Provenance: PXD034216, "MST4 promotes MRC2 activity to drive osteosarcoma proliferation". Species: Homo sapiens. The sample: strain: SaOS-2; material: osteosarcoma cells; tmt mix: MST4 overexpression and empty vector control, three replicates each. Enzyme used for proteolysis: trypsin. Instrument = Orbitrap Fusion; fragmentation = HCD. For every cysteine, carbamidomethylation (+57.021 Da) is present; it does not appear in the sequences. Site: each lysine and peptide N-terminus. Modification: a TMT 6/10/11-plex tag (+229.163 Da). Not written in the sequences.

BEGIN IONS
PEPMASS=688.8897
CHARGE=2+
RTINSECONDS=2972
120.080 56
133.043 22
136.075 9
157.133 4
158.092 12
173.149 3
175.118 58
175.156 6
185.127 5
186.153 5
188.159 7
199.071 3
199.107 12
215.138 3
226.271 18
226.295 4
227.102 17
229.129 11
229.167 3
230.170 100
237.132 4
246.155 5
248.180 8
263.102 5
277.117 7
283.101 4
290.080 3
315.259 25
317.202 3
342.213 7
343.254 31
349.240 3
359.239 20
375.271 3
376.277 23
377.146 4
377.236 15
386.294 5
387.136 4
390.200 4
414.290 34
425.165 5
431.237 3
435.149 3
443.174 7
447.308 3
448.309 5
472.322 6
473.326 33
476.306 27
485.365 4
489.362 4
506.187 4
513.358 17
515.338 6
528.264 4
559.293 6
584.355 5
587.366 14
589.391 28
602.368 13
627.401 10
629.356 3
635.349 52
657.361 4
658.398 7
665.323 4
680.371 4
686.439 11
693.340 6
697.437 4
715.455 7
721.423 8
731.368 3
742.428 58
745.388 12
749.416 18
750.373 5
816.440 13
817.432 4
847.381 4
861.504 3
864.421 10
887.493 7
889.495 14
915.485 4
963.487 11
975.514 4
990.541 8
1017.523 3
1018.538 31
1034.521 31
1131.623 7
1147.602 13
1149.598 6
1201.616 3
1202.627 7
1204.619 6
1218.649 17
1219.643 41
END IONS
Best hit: LAVNDFELAR
Probability correct: 0.99
Mods: only the fixed ones; Intensity explained: 54%; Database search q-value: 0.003; Neutral mass: 1375.765 Da
Ions assigned:
y1 +R: 175.118
y2 +A: 246.155
y3 +L: 359.239
y5 +FE: 635.349
y6 +D: 750.373
y7 +N: 864.421
y8 +V: 963.487
y9 +A: 1034.521
b1 +L: 343.254
b2 +A: 414.290
b3 +V: 513.358
b4 +N: 627.401
b5 +D: 742.428
b6 +F: 889.495
b7 +E: 1018.538
b8 +L: 1131.623
y1-NH3: 158.092
y2-NH3: 229.129
y3-NH3: 342.213
a1: 315.259
a2: 386.294
a3: 485.365
a6: 861.504
a7: 990.541
precursor-NH3^2+: 680.371
internal-LA-CO: 157.133
internal-LA: 185.127
internal-DF: 263.102
internal-FE: 277.117
internal-NDF: 377.146
internal-FEL: 390.200
internal-NDFE: 506.187
imm. F: 120.080
tag ion: 230.170